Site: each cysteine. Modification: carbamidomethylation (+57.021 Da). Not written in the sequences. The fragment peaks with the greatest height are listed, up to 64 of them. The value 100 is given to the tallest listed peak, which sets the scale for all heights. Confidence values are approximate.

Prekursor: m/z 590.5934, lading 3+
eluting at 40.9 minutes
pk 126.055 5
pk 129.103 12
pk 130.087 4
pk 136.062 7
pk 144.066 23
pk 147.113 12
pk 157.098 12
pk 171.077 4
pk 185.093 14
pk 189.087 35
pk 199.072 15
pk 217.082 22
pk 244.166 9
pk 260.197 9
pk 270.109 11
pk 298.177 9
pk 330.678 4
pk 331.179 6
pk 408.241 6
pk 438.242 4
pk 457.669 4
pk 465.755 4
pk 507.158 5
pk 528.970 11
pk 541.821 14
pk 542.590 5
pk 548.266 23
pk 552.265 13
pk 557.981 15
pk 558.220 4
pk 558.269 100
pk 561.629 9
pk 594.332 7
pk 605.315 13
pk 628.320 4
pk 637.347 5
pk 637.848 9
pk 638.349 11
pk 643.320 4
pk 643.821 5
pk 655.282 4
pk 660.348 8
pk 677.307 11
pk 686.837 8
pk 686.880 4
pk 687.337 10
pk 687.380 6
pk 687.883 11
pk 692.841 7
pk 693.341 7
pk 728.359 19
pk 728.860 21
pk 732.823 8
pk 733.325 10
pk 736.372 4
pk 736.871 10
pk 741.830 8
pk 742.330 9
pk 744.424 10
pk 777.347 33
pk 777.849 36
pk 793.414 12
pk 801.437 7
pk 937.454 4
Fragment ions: 777.849 -> y13++ M+1 | 189.087 -> a2 | 777.347 -> y13++ | 217.082 -> b2 | 728.860 -> y13-H3PO4++ M+1 | 728.359 -> y13-H3PO4++ | 199.072 -> b2-H2O | 605.315 -> y5 | 129.103 -> y1-H2O | 147.113 -> y1 | 270.109 -> b3-H2O | 677.307 -> y11++ | 733.325 -> y12-H2O++ M+1 | 260.197 -> y2 | 742.330 -> y12++ M+1 | 741.830 -> y12++ | 732.823 -> y12-H2O++ | 693.341 -> y12-H3PO4++ M+1 | 801.437 -> y7 | 692.841 -> y12-H3PO4++ | 628.320 -> y11-H3PO4++ | 130.087 -> y1-NH3
Best candidate: DTAENRDS(ph)PVSEEIK
Estimated confidence: 99%
PTMs: phosphorylation on S8
Molecular formula: C68H113N20O33P
Calculated monoisotopic mass: 1768.7517 Da
Explained intensity: 42%
Bonds covered: 7 of 14
Source protein: Lysosomal cholesterol signaling protein (GPR155, Q7Z3F1)
Location: 734-748
Protein's organism: Homo sapiens
Order not fixed by the main ion series: D1-T2, N5-S8, P9-V10, S11-E13

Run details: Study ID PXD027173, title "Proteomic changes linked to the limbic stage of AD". The sample is from Homo sapiens. Proteolysis: trypsin. Fragment spectra were generated by HCD and measured on Q Exactive HF.